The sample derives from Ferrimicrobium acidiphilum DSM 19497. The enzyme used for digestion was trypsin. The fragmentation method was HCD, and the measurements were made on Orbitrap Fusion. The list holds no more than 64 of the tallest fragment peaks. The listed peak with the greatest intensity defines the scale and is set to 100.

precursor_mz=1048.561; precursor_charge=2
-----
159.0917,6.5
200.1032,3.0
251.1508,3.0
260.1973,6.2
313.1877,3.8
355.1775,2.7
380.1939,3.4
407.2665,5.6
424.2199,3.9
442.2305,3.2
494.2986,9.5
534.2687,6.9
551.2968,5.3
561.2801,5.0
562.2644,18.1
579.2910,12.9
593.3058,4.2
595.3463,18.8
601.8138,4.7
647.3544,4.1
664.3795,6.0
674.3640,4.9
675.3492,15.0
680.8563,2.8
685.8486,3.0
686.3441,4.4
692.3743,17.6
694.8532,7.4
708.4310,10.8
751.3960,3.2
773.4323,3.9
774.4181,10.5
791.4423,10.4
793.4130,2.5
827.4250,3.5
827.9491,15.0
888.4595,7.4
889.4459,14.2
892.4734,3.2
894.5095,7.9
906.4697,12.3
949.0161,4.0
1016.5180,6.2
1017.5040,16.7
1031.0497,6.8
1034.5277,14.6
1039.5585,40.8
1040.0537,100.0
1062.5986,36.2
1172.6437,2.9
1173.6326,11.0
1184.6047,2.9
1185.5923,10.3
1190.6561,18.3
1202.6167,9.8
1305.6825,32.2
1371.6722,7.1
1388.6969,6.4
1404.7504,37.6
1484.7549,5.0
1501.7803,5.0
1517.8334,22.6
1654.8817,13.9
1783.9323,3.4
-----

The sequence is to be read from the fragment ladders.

Precursor m/z 1048.561, charge 2+, neutral mass 2095.107 Da.

y fragments, read from the C-terminus, starting with one water and one proton (19.018):
y2 260.1973: +241.1795 = a gap (could be K + L/I, in either order)
y3 407.2665: +147.0692 = F
y4 494.2986: +87.0321 = S
y5 595.3463: +101.0477 = T
y6 708.4310: +113.0847 = L/I
y7 894.5095: +186.0785 = W
y9 1062.5986: +168.0891 = a gap (could be A + P, in either order)
y10 1190.6561: +128.0575 = Q
y11 1305.6825: +115.0264 = D
y12 1404.7504: +99.0679 = V
y13 1517.8334: +113.0830 = L/I
y15 1783.9323: +266.0989 = a gap (could be E + H, in either order)
From the last y ion to the whole peptide (MH+): 312.18 = a gap consistent with R + R

b ladder from the N-terminus, baseline proton = 1.007:
b2 200.1032: +199.0959 = a gap (could be A + Q, in either order)
b3 313.1877: +113.0845 = L/I
b4 442.2305: +129.0428 = a gap consistent with E
b5 579.2910: +137.0605 = H
b6 692.3743: +113.0833 = L/I
b7 791.4423: +99.0680 = V
b8 906.4697: +115.0274 = D
b9 1034.5277: +128.0580 = Q
b11 1202.6167: +168.0890 = a gap (could be A + P, in either order)
b12 1388.6969: +186.0802 = W
b13 1501.7803: +113.0834 = L/I

Reading, N- to C-terminus: [gap 199.0959]L[gap 129.0428]HLVDQ[gap 168.0890]WLTSF[gap 241.1795] (unresolved stretches are given as masses). L stands for leucine or isoleucine, which have the same mass.

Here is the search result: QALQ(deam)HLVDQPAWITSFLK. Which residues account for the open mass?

199.0959: QA, 199.096 by calculation
129.0428: Q(deam), 129.043 by calculation
168.0890: PA, 168.090 by calculation
241.1795: LK, 241.179 by calculation
Calculated mass 2095.110 Da; observed 2095.107 Da.

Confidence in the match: very high
Peak labels: 159.0917 is immonium W, 200.1032 is b2, 251.1508 is internal HL, 260.1973 is y2, 313.1877 is b3, 355.1775 is internal PAW, 380.1939 is internal LQ(deam)H, 407.2665 is y3, 424.2199 is b4-H2O, 442.2305 is b4, 494.2986 is y4, 551.2968 is a5, 561.2801 is b5-H2O, 562.2644 is b5-NH3, 579.2910 is b5, 595.3463 is y5, 601.8138 is b11^2+, 664.3795 is a6, 674.3640 is b6-H2O, 675.3492 is b6-NH3, 685.8486 is b12-H2O^2+, 686.3441 is b12-NH3^2+, 692.3743 is b6, 694.8532 is b12^2+, 708.4310 is y6, 751.3960 is b13^2+, 773.4323 is b7-H2O, 774.4181 is b7-NH3, 791.4423 is b7, 793.4130 is b14-NH3^2+, 827.9491 is y14^2+, 888.4595 is b8-H2O, 889.4459 is b8-NH3, 892.4734 is y15^2+, 894.5095 is y7, 906.4697 is b8, 949.0161 is y16^2+, 1016.5180 is b9-H2O, 1017.5040 is b9-NH3, 1034.5277 is b9, 1039.5585 is parent-H2O^2+, 1040.0537 is parent-NH3^2+, 1062.5986 is y9, 1172.6437 is y10-H2O, 1173.6326 is y10-NH3, 1184.6047 is b11-H2O, 1185.5923 is b11-NH3, 1190.6561 is y10, 1202.6167 is b11, 1305.6825 is y11, 1371.6722 is b12-NH3, 1388.6969 is b12, 1404.7504 is y12, 1484.7549 is b13-NH3, 1501.7803 is b13, 1517.8334 is y13, 1783.9323 is y15